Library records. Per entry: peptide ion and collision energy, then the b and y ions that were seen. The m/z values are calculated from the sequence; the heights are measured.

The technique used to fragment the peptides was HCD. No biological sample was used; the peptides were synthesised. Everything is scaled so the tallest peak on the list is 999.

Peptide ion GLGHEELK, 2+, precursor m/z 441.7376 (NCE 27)
147.113   999 y(1)
171.113   141 b(2)
260.197   513 y(2)
328.174   161 y(5) 2+
356.685   476 y(6) 2+
365.193   54 b(4)
389.239   51 y(3)
413.227   200 y(7) 2+
494.236   59 b(5)
518.282   143 y(4)
623.278   243 b(6)
655.341   109 y(5)
712.362   682 y(6)
736.362   245 b(7)

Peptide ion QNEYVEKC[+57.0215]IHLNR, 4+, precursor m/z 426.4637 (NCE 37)
175.119   420 y(1)
243.109   34 b(2)
270.156   216 y(4) 2+
289.162   319 y(2)
314.176   12 y(7) 3+
326.698   60 y(5) 2+
390.213   67 y(9) 3+
402.246   748 y(3)
406.713   235 y(6) 2+
444.568   12 y(10) 3+
470.761   337 y(7) 2+
535.282   176 y(8) 2+
539.305   999 y(4)
584.816   102 y(9) 2+
651.301   18 b(10) 2+
652.389   460 y(5)
666.348   12 y(10) 2+
812.420   627 y(6)
940.515   96 y(7)
1069.557   57 y(8)

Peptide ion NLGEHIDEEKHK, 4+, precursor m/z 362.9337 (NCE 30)
138.094   73 y(3) 3+
142.589   130 y(2) 2+
147.113   744 y(1)
206.637   92 y(3) 2+
228.134   162 b(2)
271.158   141 y(4) 2+
284.172   899 y(2)
300.159   95 y(7) 3+
335.680   247 y(5) 2+
345.845   288 y(8) 3+
388.860   51 y(9) 3+
390.188   210 b(7) 2+
393.193   638 y(6) 2+
407.867   999 y(10) 3+
412.267   206 y(3)
449.735   466 y(7) 2+
518.265   623 y(8) 2+
541.309   96 y(4)
611.297   417 y(10) 2+
670.352   184 y(5)
785.379   552 y(6)
898.463   90 y(7)

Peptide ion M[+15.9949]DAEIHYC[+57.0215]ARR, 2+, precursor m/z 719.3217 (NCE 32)
175.119   164 y(1)
263.070   53 b(2)
334.107   29 b(3)
431.709   75 y(6) 2+
463.149   52 b(4)
488.251   113 y(7) 2+
552.772   34 y(8) 2+
588.291   999 y(9) 2+
645.804   42 y(10) 2+